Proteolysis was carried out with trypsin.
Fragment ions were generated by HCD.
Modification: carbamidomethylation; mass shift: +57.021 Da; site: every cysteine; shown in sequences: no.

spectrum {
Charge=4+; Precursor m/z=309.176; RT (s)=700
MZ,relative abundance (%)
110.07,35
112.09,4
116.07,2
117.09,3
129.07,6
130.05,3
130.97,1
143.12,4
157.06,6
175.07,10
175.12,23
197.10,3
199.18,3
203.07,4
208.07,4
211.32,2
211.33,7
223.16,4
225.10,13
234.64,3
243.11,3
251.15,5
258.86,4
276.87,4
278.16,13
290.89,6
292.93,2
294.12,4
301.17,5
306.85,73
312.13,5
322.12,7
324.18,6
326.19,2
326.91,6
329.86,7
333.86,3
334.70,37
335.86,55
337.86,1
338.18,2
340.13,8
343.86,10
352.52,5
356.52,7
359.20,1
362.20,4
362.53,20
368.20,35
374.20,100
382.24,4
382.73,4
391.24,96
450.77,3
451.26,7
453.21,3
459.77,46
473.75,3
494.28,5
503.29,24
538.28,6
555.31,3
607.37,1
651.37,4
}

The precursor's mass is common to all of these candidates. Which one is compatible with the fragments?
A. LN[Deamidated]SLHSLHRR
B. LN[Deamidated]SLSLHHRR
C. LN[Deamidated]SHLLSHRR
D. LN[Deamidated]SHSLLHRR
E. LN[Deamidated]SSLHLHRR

Option C. Matched b and y ions: 8 for A, 7 for B, 12 for C, 9 for D and 7 for E.

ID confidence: almost certain
Annotated peaks: 374.20 = y9^3 | 391.24 = y6^2 | 306.85 = y7^3 | 335.86 = y8^3 | 459.77 = y7^2 | 334.70 = y5^2 | 110.07 = imm. H | 503.29 = y8^2 | 175.12 = y1 | 278.16 = y4^2 | 225.10 = internal-SH | 175.07 = internal-N[Deamidated]S-CO | 340.13 = internal-N[Deamidated]SH | 322.12 = internal-N[Deamidated]SH-H2O | 538.28 = y4-NH3 | 494.28 = y8-H2O^2 | 251.15 = internal-HL | 112.09 = imm. R-NH3 | 382.73 = y6-NH3^2 | 203.07 = internal-N[Deamidated]S | 651.37 = y5-NH3 | 223.16 = internal-HL-CO | 382.24 = y6-H2O^2 | 197.10 = internal-SH-CO | 453.21 = b4 | 234.64 = y3^2 | 555.31 = y4 | 450.77 = y7-H2O^2 | 338.18 = internal-SHL | 326.19 = y5-NH3^2